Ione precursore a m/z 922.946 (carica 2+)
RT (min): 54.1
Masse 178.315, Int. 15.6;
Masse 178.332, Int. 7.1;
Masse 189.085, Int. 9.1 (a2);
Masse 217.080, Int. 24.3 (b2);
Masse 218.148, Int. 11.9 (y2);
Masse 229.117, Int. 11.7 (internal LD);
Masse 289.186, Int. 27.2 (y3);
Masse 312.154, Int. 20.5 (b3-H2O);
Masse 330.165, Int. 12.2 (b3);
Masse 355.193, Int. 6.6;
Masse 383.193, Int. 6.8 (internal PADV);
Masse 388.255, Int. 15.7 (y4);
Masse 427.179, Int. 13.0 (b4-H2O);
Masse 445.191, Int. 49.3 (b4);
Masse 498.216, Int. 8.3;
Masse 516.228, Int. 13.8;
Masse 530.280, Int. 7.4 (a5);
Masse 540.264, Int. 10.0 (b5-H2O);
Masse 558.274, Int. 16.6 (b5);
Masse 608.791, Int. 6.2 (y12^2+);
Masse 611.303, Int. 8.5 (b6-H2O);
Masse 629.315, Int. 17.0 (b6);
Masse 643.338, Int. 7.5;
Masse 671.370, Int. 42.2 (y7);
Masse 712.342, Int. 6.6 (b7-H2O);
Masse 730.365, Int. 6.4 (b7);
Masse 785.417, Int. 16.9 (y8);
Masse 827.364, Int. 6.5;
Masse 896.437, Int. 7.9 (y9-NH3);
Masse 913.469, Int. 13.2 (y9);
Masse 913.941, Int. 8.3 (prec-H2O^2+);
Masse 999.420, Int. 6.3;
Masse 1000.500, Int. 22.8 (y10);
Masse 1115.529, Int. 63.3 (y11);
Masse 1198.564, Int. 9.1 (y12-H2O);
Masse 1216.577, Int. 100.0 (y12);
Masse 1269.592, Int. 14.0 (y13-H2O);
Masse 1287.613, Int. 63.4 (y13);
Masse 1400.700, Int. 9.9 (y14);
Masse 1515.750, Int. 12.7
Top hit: DTLDLATN(deam)SQNPADVAAK, probability 0.99
Elemental formula: C76H125N21O32 | Calculated monoisotopic mass: 1843.8800 Da | Intensity explained: 89% | Cleavages seen: 13 of 17 | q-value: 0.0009 | Precursor neutral mass: 1843.877 Da

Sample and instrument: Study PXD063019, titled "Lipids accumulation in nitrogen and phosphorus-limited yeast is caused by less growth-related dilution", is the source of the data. The study's record names Yarrowia lipolytica and Rhodotorula toruloides. Sample conditions: strain: IFO0880; material: cells; method: label-free data-dependent acquisition, Orbitrap Fusion Lumos. Enzyme: trypsin. Fragmentation method: HCD.